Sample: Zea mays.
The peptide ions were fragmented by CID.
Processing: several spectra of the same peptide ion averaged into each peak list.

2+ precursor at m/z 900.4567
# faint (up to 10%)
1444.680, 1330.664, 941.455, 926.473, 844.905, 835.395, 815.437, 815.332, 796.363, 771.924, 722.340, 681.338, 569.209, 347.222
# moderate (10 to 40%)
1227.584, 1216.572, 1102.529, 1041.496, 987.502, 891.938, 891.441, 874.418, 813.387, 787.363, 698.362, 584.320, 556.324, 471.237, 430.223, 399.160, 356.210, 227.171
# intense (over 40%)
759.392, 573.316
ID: LLEDLNDLDWPESIK
Assignment confidence: firm
Modified residues: none
Formula: C81H126N18O28
Monoisotopic mass: 1798.8989 Da
Bonds covered: 10 of 14
Peak assignments:
227.171 → b2
347.222 → y3
356.210 → b3
399.160 → DWP internal
471.237 → b4
556.324 → a5
573.316 → y5
584.320 → b5
681.338 → b6-NH3
698.362 → b6
759.392 → y6
787.363 → y13^2
796.363 → b7-NH3
813.387 → b7
835.395 → y14-NH3^2
874.418 → y7
891.441 → p-H2O^2
891.938 → p-NH3^2
926.473 → b8
987.502 → y8
1041.496 → b9
1102.529 → y9
1216.572 → y10
1227.584 → b10
1444.680 → y12